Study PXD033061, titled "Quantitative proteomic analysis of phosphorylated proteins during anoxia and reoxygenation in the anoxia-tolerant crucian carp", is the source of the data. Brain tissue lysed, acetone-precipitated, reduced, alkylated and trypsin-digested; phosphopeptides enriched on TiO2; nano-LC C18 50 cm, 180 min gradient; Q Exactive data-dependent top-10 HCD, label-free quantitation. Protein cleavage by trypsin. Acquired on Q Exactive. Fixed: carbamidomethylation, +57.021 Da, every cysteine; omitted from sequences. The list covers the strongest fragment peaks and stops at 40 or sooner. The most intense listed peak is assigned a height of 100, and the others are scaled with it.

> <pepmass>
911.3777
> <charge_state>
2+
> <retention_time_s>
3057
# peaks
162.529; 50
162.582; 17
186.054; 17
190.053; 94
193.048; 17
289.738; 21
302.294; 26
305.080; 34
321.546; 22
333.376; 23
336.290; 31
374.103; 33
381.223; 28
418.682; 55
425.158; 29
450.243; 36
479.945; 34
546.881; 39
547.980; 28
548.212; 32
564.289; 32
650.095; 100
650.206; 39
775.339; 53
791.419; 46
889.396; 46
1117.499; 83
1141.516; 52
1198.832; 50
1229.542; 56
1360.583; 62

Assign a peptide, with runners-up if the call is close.
1) [+42.0106]-M[+15.9949]DSANQDINLNS[+79.9663]PHK - confident, 99%

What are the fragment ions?
190.053 [b1] | 1117.499 [y9] | 775.339 [y6] | 791.419 [y7-H3PO4] | 889.396 [y7] | 450.243 [y4-H3PO4] | 305.080 [b2] | 374.103 [b3-H2O] | 564.289 [y5-H3PO4] | 381.223 [y3]